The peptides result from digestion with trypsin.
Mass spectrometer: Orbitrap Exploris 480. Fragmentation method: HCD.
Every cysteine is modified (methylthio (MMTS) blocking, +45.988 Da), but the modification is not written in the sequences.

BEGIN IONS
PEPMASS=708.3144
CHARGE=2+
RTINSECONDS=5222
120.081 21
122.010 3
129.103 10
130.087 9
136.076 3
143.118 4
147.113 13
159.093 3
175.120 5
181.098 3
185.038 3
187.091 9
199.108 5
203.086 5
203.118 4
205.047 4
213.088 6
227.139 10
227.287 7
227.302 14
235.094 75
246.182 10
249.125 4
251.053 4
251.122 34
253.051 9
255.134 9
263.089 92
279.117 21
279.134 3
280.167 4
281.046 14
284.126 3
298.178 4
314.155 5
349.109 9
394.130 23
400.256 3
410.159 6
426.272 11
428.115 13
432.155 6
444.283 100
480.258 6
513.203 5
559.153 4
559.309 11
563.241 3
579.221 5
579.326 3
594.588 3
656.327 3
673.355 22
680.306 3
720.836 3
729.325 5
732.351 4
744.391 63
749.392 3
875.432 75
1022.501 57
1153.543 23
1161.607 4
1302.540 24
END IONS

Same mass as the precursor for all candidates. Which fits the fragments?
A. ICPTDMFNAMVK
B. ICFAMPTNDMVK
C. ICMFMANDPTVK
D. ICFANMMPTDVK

Option C: ICMFMANDPTVK.

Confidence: 0.99
Identified fragments: 120.081 (Imm-F); 129.103 (y1-H2O); 130.087 (y1-NH3); 147.113 (y1); 181.098 (int PT-H2O); 199.108 (int PT); 203.086 (int MA); 213.088 (int DP); 235.094 (a2); 246.182 (y2); 251.122 (int MF-CO); 253.051 (int CM-CO); 263.089 (b2); 279.117 (int MF); 280.167 (int PTV-H2O); 281.046 (int CM); 298.178 (int PTV); 394.130 (b3); 410.159 (int MFM); 426.272 (y4-H2O); 428.115 (int CMF); 432.155 (int MAND); 444.283 (y4); 559.153 (int CMFM); 559.309 (y5); 656.327 (y6-NH3); 673.355 (y6); 744.391 (y7); 875.432 (y8); 1022.501 (y9); 1153.543 (y10); 1302.540 (y11)